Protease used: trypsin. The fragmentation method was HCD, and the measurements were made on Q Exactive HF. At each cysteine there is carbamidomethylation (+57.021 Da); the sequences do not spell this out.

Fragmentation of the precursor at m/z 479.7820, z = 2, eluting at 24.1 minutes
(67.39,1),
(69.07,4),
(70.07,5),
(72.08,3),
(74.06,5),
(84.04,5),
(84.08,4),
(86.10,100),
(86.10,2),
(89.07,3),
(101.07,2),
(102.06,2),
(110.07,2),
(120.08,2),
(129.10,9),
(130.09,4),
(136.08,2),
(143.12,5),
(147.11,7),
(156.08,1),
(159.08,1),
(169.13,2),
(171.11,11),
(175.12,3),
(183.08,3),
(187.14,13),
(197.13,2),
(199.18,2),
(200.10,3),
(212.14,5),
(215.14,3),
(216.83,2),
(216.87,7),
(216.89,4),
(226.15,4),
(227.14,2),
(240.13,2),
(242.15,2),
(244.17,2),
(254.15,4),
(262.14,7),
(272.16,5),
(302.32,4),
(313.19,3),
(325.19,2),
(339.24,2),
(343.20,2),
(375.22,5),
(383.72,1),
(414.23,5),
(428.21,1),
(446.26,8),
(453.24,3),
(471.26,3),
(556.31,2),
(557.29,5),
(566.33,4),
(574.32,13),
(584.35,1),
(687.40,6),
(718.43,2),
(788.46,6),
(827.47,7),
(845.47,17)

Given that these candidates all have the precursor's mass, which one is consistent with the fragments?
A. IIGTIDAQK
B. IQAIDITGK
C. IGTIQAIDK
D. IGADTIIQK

Candidate C. Match counts for b and y ions: 3 for A, 4 for B, 10 for C and 5 for D.

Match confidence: very high, 99%
Labelled peaks: 147.11 [y1], 262.14 [y2], 375.22 [y3], 446.26 [y4], 574.32 [y5], 687.40 [y6], 788.46 [y7], 845.47 [y8], 171.11 [b2], 272.16 [b3], 129.10 [y1-H2O], 130.09 [y1-NH3], 556.31 [y5-H2O], 557.29 [y5-NH3], 827.47 [y8-H2O], 414.23 [y8-H2O^2], 254.15 [b3-H2O], 566.33 [b6-H2O], 143.12 [a2], 244.17 [a3], 159.08 [internal GT], 187.14 [internal TI-CO], 197.13 [internal TI-H2O], 200.10 [internal QA], 215.14 [internal TI], 242.15 [internal IQ], 313.19 [internal IQA], 325.19 [internal TIQ-H2O], 343.20 [internal TIQ], 428.21 [internal QAID], 74.06 [imm T], 84.04 [imm Q-NH3], 84.08 [imm K-NH3], 86.10 [imm L/I], 101.07 [imm Q]